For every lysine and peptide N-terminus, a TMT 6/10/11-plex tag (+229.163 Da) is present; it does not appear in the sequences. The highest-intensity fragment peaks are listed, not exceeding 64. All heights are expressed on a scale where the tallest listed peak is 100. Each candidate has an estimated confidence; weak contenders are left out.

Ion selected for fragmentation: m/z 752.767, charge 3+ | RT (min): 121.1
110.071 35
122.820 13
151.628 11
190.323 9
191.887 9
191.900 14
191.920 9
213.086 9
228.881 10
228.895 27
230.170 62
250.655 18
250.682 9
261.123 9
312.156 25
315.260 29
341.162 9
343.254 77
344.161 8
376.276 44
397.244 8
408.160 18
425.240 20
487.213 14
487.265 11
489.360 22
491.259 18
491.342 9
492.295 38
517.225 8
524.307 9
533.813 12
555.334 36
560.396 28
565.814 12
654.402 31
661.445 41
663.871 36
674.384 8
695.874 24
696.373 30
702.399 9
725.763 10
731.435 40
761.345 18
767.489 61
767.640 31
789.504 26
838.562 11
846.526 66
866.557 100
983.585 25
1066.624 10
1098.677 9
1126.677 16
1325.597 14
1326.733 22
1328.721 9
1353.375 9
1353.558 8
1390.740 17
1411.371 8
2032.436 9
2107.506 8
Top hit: IPDVLVPYM(+15.99)HGQTAIK, probability 99%
Formula: C98[13C]8H172N22[15N]2O27S | Calculated monoisotopic mass: 2255.2754 Da | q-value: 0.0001 | Species: Lacticaseibacillus rhamnosus
Marked peaks:
* 376.276 = y1
* 489.360 = y2
* 560.396 = y3
* 661.445 = y4
* 789.504 = y5
* 846.526 = y6
* 983.585 = y7
* 492.295 = y7 2+
* 565.814 = y8 2+
* 1390.740 = y10
* 695.874 = y10 2+
* 343.254 = b1
* 555.334 = b3
* 654.402 = b4
* 767.489 = b5
* 866.557 = b6
* 1126.677 = b8
* 1066.624 = y8-CH4SO
* 533.813 = y8-CH4SO 2+
* 1326.733 = y10-CH4SO
* 663.871 = y10-CH4SO 2+
* 315.260 = a1
* 838.562 = a6
* 1098.677 = a8
* 731.435 = prec-CH4SO 3+
* 213.086 = internal PD
* 261.123 = internal PY
* 312.156 = internal PDV
* 408.160 = internal PYM(+15.99)
* 425.240 = internal PDVL
* 524.307 = internal PDVLV
* 110.071 = Imm-H
* 230.170 = cleaved tag
* 696.373 = y10 2+ isotope

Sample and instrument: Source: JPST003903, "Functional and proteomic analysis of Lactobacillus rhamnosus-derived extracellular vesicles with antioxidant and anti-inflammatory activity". Taxonomy: Lacticaseibacillus rhamnosus. Protease used: trypsin. The spectra were recorded with HCD fragmentation.